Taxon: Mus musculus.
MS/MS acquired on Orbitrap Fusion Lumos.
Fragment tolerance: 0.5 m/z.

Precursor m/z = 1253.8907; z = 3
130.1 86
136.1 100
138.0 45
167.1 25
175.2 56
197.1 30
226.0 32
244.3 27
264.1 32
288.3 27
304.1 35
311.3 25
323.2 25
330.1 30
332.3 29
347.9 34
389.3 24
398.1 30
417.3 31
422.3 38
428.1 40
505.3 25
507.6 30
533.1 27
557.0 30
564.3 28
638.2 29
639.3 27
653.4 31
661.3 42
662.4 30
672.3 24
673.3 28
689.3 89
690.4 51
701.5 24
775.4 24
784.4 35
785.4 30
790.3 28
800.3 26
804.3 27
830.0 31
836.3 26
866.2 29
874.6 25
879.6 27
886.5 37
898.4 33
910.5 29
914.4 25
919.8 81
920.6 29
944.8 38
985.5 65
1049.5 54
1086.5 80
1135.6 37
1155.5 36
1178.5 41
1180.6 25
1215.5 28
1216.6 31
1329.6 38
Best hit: RPYTGNPQYTYNNWS[+79.9663]PPVQSNETSNGYFLER
Posterior probability: 80%
Also possible: RPYTGNPQYTYNNWSPPVQS[+79.9663]NETSNGYFLER (prob. 15%)
Protein: Ubiquitin carboxyl-terminal hydrolase 9X (Usp9x, P70398)
Position in protein: 2429-2459
Species: Mus musculus
Precursor neutral mass: 3758.650 Da
Assigned peaks, taking the likeliest candidate: y1 = 175.2 | y2 = 304.1 | y3 = 417.3 | y4 = 564.3 | y6 = 784.4 | y7 = 898.4 | y8 = 985.5 | y9 = 1086.5 | y10 = 1215.5 | y11 = 1329.6 | y16^2+ = 919.8 | b5^2+ = 288.3 | b6 = 689.3 | b8 = 914.4 | b10 = 1178.5 | y16-18^2+ = 910.5 | b6-17 = 672.3 | a3 = 389.3 | Y immonium = 136.1 | b6 13C = 690.4